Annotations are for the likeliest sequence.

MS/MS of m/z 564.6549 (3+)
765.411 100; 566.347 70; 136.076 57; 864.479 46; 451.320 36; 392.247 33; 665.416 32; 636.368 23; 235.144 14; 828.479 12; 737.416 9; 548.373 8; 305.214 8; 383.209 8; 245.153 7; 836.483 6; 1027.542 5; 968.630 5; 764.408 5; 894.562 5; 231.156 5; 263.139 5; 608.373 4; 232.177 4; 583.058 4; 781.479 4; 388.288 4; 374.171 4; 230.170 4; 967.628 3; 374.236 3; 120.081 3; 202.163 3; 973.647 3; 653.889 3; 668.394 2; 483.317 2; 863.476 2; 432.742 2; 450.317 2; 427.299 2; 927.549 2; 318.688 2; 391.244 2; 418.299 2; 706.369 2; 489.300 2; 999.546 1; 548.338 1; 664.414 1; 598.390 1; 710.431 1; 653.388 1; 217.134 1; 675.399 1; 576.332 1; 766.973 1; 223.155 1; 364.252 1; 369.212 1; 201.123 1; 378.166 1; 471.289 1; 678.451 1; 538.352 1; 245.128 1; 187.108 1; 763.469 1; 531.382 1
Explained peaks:
- 451.320: y1 +K(+304.21)
- 566.347: y2 +D
- 665.416: y3 +V
- 828.479: y4 +Y
- 927.549: y5 +V
- 392.247: b1 +(+304.21)-S
- 489.300: b2 +P
- 636.368: b3 +F
- 765.411: b4 +E
- 864.479: b5 +V
- 1027.542: b6 +Y
- 548.338: y2-H2O
- 471.289: b2-H2O
- 364.252: a1
- 608.373: a3
- 737.416: a4
- 836.483: a5
- 999.546: a6
- 217.134: int(PF-CO)
- 235.144: int(VY-CO)
- 245.128: int(PF)
- 263.139: int(VY)
- 374.171: int(PFE)
- 378.166: int(YVD)
- 120.081: immonium F
- 136.076: immonium Y
- 305.214: tag ion
Best hit: (+304.21)-SPFEVYVDK(+304.21) 0.99
Modified residues: a TMTpro tag on the N-terminus and a TMTpro tag on K9; Chemical formula: C67[13C]14H124N12[15N]4O22; Monoisotopic mass: 1690.9427 Da; Matched intensity: 81%; Protein: Filamin-A (Flna, Q8BTM8); Location: 368-376; Measured neutral mass: 1690.943 Da; Stretches of unproven order: none

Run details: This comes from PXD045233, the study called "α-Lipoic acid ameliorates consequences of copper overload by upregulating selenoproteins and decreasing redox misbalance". Origin (species): Mus musculus. Sample details: strain: 3T3-L1; material: preadipocytes; method: TMTpro labelling, no fractionation. The peptides result from digestion with trypsin. Ions fragmented via HCD.